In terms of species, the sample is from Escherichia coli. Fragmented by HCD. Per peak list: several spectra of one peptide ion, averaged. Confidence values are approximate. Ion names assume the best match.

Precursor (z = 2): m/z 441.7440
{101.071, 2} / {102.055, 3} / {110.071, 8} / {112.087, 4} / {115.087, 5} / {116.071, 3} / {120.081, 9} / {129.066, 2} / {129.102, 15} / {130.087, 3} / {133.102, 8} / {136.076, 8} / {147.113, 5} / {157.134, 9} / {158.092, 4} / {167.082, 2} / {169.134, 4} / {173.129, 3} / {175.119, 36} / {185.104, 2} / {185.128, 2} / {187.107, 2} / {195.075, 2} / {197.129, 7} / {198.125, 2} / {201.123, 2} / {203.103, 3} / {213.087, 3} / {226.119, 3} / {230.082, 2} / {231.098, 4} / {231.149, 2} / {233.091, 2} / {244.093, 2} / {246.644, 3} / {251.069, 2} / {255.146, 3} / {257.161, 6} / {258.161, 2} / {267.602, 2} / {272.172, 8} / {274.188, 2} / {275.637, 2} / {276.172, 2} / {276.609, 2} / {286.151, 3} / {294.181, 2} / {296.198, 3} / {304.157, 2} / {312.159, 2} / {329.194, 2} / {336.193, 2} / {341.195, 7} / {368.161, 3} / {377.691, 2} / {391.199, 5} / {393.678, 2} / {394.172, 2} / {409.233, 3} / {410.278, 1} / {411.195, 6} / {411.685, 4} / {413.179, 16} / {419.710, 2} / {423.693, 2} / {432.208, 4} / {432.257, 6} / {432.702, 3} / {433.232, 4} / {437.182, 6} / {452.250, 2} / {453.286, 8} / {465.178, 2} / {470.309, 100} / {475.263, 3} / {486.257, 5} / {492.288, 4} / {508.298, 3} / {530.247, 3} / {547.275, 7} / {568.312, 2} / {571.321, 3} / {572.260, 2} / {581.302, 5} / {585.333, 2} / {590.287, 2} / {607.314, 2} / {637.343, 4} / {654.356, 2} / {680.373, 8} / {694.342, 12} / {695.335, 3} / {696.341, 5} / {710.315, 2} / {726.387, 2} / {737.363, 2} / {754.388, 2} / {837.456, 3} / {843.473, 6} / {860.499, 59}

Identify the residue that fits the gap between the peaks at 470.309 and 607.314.
Peak-to-peak difference 137.005; matches aspartate (D) with a sodium ion in place of a proton, residue mass 137.009.

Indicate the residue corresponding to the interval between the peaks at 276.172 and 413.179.
They sit 137.007 apart, and that matches aspartate (D) with a sodium ion in place of a proton (residue mass 137.009).

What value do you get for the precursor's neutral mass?
881.473 Da = 2 × (m/z − 1.00728).

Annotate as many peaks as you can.
* 175.119 = y1 +R
* 274.188 = y2 +V
* 470.309 = y4 +PV
* 607.314 = y5 +D[Cation:Na]
* 304.157 = y5++
* 754.388 = y6 +F
* 377.691 = y6++
* 276.172 = b2 +KF
* 413.179 = b3 +D[Cation:Na]
* 158.092 = y1-NH3
* 257.161 = y2-NH3
* 453.286 = y4-NH3
* 590.287 = y5-NH3
* 737.363 = y6-NH3
* 258.161 = b2-H2O
* 433.232 = p-NH3++
* 296.198 = PVV internal
* 112.087 = imm(R-NH3)
* 120.081 = imm(F)

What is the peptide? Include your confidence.
KFDPVVR with a sodium ion in place of a proton (+21.982 Da); the site is not settled (secure)